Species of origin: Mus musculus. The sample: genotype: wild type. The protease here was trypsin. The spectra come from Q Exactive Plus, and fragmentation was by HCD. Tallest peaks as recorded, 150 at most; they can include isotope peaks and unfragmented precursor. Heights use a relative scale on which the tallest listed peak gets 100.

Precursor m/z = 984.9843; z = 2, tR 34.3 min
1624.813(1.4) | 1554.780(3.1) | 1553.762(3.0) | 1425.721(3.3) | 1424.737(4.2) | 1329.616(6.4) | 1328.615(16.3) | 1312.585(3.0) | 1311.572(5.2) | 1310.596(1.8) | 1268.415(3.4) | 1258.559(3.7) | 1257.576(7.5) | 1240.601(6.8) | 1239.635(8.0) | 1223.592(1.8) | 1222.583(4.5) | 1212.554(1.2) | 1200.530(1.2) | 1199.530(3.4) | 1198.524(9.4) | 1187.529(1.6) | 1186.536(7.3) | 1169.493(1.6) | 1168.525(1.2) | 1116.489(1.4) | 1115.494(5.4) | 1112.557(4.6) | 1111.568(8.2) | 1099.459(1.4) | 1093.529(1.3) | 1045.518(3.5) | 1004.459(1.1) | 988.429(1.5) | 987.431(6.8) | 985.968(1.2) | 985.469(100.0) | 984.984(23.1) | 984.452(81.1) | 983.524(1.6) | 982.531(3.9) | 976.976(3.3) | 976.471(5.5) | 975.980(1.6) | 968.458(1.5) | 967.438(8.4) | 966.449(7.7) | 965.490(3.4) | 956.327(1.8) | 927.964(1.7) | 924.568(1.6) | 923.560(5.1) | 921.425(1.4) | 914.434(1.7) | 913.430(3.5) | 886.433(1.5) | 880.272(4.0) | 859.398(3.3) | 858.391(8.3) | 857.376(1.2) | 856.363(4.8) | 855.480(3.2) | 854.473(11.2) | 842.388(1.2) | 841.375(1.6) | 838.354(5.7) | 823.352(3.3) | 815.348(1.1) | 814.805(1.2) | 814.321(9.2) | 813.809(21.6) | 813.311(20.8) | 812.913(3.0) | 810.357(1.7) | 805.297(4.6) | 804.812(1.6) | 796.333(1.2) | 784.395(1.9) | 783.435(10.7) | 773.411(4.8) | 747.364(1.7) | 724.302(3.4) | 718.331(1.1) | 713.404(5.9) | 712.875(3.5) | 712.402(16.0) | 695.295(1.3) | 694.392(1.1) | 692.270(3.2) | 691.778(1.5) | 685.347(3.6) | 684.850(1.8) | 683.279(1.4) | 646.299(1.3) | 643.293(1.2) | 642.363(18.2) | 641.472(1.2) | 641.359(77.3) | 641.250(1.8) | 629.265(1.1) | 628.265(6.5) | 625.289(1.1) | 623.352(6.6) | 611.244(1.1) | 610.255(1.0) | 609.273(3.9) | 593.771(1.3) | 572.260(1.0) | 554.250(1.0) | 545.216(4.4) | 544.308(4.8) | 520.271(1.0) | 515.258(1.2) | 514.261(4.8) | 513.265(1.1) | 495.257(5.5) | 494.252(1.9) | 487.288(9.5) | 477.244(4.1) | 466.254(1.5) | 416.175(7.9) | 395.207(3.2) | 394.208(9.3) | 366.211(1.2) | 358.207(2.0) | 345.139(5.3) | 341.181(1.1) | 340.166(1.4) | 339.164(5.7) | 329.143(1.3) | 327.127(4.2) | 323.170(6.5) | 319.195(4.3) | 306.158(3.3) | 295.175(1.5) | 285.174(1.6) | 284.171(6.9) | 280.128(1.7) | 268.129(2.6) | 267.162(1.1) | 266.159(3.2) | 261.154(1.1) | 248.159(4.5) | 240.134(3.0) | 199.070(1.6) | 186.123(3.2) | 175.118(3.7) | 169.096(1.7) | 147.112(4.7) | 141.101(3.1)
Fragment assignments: 147.112 y(1); 248.159 y(2); 319.195 y(3); 487.288 y(5); 544.308 y(6); 641.359 y(7); 712.402 y(8); 783.435 y(9); 854.473 y(10); 982.531 y(11); 1111.568 y(12); 1239.635 y(13); 1424.737 y(14); 712.875 y(14)++; 1553.762 y(15); 1624.813 y(16); 812.913 y(16)++; 345.139 b(3); 416.175 b(4); 545.216 b(5); 858.391 b(7); 987.431 b(8); 1115.494 b(9); 1186.536 b(10); 593.771 b(10)++; 1257.576 b(11); 1328.615 b(12); 623.352 y(7)-H2O; 694.392 y(8)-H2O; 965.490 y(11)-NH3; 1222.583 y(13)-NH3; 199.070 b(2)-H2O; 327.127 b(3)-H2O; 841.375 b(7)-NH3; 1168.525 b(10)-H2O; 1169.493 b(10)-NH3; 1310.596 b(12)-H2O; 1311.572 b(12)-NH3; 975.980 p-H2O++; 976.471 p-NH3++; 984.984 p++; 141.101 internal AP-CO; 169.096 internal AP; 240.134 internal AAP; 323.170 internal APGP; 329.143 internal QAE; 341.181 internal PAAT; 394.208 internal PGPAA; 495.257 internal PGPAAT; 514.261 internal QAEK[Carbamidomethyl]; 642.363 y(7) isotope; 713.404 y(8) isotope; 855.480 y(10) isotope; 859.398 b(7) isotope; 976.976 p-NH3++ isotope; 988.429 b(8) isotope; 1116.489 b(9) isotope; 1223.592 y(13)-NH3 isotope; 1312.585 b(12)-NH3 isotope; 1329.616 b(12) isotope
Best candidate: DTQAEK[Carbamidomethyl]QEQAAAPGPAATK, 90%
Modifications: carbamidomethylation on K6; Chemical formula: C81H133N25O32; Theoretical neutral mass: 1967.9548 Da; Mass error: -0.4 ppm; Matched intensity: 47%; Cleavages seen: 15 of 18; Protein: Cell cycle exit and neuronal differentiation protein 1 (Cend1, Q9JKC6); Protein positions: 43-61; Species: Mus musculus; Observed mass: 1967.954 Da; Order taken from the database: D1-Q3, P15-A16